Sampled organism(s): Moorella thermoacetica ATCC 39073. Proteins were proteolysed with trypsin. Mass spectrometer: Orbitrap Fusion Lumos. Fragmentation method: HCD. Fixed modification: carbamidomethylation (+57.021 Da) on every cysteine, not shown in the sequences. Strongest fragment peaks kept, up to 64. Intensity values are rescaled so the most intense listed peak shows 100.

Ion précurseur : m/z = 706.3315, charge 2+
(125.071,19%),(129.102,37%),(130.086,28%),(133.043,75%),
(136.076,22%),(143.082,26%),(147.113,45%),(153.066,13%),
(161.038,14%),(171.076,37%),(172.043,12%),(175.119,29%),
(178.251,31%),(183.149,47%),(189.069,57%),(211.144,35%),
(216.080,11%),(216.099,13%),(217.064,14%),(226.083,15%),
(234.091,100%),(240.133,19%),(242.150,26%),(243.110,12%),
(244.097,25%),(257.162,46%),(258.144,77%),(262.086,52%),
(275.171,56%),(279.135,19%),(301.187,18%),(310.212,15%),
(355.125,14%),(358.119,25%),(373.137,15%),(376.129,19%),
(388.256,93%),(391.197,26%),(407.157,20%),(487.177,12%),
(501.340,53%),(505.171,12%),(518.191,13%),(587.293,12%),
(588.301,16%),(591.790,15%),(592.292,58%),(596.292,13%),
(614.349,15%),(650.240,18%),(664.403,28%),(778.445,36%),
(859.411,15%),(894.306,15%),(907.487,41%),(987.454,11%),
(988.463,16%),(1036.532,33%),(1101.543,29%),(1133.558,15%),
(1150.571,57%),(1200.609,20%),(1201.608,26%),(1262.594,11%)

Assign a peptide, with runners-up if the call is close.
CTNEENYLLQK, 0.99

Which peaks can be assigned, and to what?
y1-H2O at 129.102, y1-NH3 at 130.086, a1 at 133.043, imm(Y) at 136.076, y1 at 147.113, int(TN) at 216.099, a2 at 234.091, int(LQ) at 242.150, y2-H2O at 257.162, y2-NH3 at 258.144, b2 at 262.086, y2 at 275.171, int(NEE-H2O) at 355.125, b3-H2O at 358.119, int(NEE) at 373.137, b3 at 376.129, y3 at 388.256, int(NYL) at 391.197, int(ENY) at 407.157, int(NEEN) at 487.177, y4 at 501.340, b4 at 505.171, y5 at 664.403, y6 at 778.445, y7 at 907.487, y8 at 1036.532, y9-NH3 at 1133.558, y9 at 1150.571

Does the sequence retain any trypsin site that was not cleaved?
No missed cleavages.